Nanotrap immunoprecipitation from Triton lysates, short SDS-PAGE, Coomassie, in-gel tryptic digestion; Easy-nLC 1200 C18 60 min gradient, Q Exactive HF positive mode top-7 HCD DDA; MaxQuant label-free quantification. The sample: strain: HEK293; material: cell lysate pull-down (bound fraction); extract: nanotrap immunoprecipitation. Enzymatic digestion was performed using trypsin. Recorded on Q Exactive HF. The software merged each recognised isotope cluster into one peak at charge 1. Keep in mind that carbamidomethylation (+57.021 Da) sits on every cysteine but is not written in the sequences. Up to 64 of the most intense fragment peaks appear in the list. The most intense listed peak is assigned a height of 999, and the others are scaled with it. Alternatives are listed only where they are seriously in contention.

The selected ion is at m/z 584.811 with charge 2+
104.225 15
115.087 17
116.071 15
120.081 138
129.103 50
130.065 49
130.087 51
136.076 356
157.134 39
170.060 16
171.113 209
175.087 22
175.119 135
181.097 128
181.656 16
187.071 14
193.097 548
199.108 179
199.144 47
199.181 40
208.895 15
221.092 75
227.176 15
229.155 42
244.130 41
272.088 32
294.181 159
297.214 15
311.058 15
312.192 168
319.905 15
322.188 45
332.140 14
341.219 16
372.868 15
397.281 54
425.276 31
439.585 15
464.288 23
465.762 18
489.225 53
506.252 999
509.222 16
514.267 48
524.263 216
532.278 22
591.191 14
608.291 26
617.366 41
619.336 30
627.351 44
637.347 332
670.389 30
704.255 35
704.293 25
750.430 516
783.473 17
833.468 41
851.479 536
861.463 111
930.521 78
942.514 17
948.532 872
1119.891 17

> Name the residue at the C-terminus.
R = arginine.

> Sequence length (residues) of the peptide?
It contains 9 residues.

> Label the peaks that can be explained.
175.119  y1
322.188  y2
524.263  y3
637.347  y4
750.430  y5
851.479  y6
948.532  y7
221.092  b2
532.278  b5
506.252  y3-H2O
619.336  y4-H2O
833.468  y6-H2O
930.521  y7-H2O
465.762  y7-H2O++
514.267  b5-H2O
627.351  b6-H2O
193.097  a2
171.113  int. PT-CO
181.097  int. PT-H2O
199.108  int. PT
199.181  int. LL-CO
227.176  int. LL
294.181  int. PTL-H2O
312.192  int. PTL
425.276  int. PTLL
120.081  imm F
136.076  imm Y

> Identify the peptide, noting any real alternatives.
GYPTLLW(+15.99)FR - 90%